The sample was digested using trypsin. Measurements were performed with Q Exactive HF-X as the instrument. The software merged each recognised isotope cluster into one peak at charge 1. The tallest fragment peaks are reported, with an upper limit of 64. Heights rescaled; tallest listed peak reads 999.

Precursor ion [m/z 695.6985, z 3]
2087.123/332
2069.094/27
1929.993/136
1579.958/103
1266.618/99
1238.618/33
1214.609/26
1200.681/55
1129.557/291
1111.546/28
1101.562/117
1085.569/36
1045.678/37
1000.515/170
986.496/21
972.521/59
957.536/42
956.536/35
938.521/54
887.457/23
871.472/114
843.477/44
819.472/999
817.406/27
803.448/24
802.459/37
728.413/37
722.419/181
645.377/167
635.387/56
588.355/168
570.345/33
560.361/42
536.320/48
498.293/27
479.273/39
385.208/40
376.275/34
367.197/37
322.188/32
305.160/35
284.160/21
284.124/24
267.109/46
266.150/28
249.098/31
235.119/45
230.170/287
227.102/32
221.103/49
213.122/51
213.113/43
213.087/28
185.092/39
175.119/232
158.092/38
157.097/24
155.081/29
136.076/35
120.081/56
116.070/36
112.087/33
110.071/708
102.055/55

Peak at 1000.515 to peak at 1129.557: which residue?
The gap comes to 129.042. The residue that fits is glutamate (E), residue mass 129.043.

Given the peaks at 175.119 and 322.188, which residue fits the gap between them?
Observed difference: 147.069. Matching residue: phenylalanine (F). Residue mass: 147.068.

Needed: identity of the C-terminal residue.
Arginine, R.

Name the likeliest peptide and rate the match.
[Acetyl]-TSK[TMT6plex]GPEEEHPSVTLFR
Probability: 99%

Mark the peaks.
immonium E = 102.055, immonium H = 110.071, immonium R-17 = 112.087, a1 = 116.070, immonium F = 120.081, internal-GP = 155.081, internal-PS-28 = 157.097, y1-17 = 158.092, y1 = 175.119, internal-PS = 185.092, b2-18 = 213.087, internal-PE = 227.102, whole tag = 230.170, internal-HP = 235.119, internal-EH-18 = 249.098, internal-PSV-18 = 266.150, internal-EH = 267.109, internal-GPE = 284.124, internal-PSV = 284.160, y2-17 = 305.160, y2 = 322.188, internal-PSVT = 385.208, internal-PSVTL = 498.293, y4 = 536.320, a3 = 560.361, b3-18 = 570.345, b3 = 588.355, y5 = 635.387, b4 = 645.377, y6 = 722.419, b13-17(2+) = 817.406, y7 = 819.472, a6 = 843.477, b6 = 871.472, y8-18 = 938.521, y8 = 956.536, y8 iso1 = 957.536, a7 = 972.521, b7 = 1000.515, y9 = 1085.569, a8 = 1101.562, b8-18 = 1111.546, b8 = 1129.557, y10 = 1214.609, a9 = 1238.618, b9 = 1266.618

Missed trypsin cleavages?
The chain stayed uncut after K3, which makes 1.

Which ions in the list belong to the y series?
y1, y2, y4, y5, y6, y7, y8, y9 and y10.

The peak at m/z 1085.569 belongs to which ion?
m/z: 1085.569 | Ion: y9 | Description: the last 9 residues (EHPSVTLFR), charge 1+